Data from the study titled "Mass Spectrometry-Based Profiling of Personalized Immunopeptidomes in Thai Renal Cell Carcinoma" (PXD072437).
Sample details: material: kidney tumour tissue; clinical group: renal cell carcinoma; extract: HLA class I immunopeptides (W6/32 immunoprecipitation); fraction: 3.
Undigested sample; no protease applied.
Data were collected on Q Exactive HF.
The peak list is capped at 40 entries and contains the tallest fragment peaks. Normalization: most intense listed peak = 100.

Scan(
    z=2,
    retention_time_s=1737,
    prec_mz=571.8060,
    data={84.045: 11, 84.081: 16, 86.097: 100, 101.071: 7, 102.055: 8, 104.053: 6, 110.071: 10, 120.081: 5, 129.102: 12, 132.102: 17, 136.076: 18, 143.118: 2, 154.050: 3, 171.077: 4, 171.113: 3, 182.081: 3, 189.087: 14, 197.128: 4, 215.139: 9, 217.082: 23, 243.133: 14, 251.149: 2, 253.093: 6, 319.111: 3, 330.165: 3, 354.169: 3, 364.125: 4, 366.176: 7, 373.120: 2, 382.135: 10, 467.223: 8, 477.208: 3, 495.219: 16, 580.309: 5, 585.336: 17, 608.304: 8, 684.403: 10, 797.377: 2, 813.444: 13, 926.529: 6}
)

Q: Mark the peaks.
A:
m/z 132.102: y1 +L
m/z 585.336: y5
m/z 684.403: y6 +V
m/z 813.444: y7 +E
m/z 926.529: y8 +I
m/z 217.082: b2 +SE
m/z 330.165: b3 +I
m/z 189.087: a2
m/z 197.128: internal-VP
m/z 215.139: internal-EI-CO
m/z 243.133: internal-EI
m/z 84.045: Imm-E-H2O
m/z 86.097: Imm-L/I
m/z 102.055: Imm-E

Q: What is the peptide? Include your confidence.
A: SEIEVPREAL 0.99

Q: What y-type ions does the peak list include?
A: y1, y5, y6, y7 and y8.